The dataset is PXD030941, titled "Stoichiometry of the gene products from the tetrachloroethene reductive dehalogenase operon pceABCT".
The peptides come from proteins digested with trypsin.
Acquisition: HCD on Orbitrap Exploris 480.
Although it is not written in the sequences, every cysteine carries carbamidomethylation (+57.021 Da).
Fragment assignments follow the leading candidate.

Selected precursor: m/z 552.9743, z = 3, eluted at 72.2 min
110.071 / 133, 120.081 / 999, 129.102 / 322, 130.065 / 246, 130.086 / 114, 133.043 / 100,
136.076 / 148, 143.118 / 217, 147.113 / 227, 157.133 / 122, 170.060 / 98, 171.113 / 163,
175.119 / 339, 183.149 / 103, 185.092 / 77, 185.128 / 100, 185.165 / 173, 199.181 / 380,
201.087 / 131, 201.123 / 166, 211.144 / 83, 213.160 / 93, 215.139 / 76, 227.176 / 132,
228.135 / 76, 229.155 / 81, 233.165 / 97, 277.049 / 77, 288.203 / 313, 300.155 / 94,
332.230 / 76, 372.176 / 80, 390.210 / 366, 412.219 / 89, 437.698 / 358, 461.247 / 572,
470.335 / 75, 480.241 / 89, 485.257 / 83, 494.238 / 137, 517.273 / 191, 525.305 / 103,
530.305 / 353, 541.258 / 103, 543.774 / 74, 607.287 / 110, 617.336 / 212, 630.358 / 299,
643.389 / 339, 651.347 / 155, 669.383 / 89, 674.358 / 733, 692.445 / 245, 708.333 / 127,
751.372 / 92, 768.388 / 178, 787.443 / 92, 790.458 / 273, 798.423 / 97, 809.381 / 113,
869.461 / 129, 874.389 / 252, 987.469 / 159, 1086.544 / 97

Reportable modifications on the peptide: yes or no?
None to report.

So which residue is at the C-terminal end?
R (arginine).

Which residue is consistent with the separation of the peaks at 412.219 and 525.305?
The peaks are 113.086 apart, matching leucine or isoleucine (L/I) with residue mass 113.084.

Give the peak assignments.
mz,ion
175.119,y1 +R
288.203,y2 +I
530.305,y4 +NQ
643.389,y5 +L
790.458,y6 +F
185.092,b2 +SP
412.219,b4 +IN
525.305,b5 +L
768.388,b7 +QD
120.081,imm. F

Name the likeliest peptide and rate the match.
SPINLQDVFLNQIR - 0.99
Probably mixed in: LIEELAEALGGVAGASR/3 at m/z 552.64, with b2 227.176, y4 390.210, y5 461.247, b4 485.257, y7 617.336, b6 669.383, y8 674.358, y9 787.443, b7 798.423, b8 869.461